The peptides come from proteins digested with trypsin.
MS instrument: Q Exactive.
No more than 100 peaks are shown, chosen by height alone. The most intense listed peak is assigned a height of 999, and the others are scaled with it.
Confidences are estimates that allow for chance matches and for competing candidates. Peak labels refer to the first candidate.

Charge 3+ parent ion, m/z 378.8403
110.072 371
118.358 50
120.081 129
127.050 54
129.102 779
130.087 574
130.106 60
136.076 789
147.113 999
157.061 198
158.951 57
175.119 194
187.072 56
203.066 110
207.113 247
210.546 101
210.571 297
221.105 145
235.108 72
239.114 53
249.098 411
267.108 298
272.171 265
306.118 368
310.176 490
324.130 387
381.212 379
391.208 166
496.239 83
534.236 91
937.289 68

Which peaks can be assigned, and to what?
147.113	y1
310.176	y2
381.212	y3
496.239	y4
267.108	b2
324.130	b3
129.102	y1-H2O
130.087	y1-NH3
249.098	b2-H2O
306.118	b3-H2O
239.114	a2
187.072	int(DA)
203.066	int(DS)
207.113	int(AY-CO)
235.108	int(AY)
110.072	imm. H
136.076	imm. Y
130.106	y1-H2O isotope

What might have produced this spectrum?
EHGLDSDAYK
Est. probability: 99%

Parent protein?
Asparagine--tRNA ligase (asnS, P39772), residues 373 to 382.

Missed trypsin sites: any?
No site was missed.